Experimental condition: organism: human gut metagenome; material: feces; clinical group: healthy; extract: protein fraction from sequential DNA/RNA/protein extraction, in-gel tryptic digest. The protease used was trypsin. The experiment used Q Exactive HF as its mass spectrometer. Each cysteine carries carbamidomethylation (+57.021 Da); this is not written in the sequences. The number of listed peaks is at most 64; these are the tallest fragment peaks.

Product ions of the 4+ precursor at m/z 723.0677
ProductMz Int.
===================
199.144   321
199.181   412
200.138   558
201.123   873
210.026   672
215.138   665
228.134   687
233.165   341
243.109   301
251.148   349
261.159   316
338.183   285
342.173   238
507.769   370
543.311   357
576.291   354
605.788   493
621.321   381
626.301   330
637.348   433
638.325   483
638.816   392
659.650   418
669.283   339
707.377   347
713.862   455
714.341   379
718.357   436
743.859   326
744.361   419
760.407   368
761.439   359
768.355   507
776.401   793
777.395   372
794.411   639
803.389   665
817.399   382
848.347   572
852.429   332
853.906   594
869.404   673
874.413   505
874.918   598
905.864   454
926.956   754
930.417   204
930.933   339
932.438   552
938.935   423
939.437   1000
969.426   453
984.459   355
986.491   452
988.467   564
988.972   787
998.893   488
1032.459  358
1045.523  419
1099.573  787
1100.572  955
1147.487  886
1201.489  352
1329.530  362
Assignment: IGATHGGISVGEDGATHQCCEDFALMR
Reliability: fairly confident, 90%
Could also be: none
Elemental formula: C118H185N37O42S3
Theoretical neutral mass: 2888.2640 Da
Bonds covered: 9 of 26
Observed mass: 2888.242 Da
Fragment matches:
- b(7)-H2O, 576.29
- b(14) 2+, 626.30
- y(5), 637.35
- b(8), 707.38
- b(9)-H2O, 776.40
- b(9), 794.41
- y(14) 2+, 848.35
- y(15) 2+, 905.86
- y(17) 2+, 998.89
- y(9), 1201.49
- y(10), 1329.53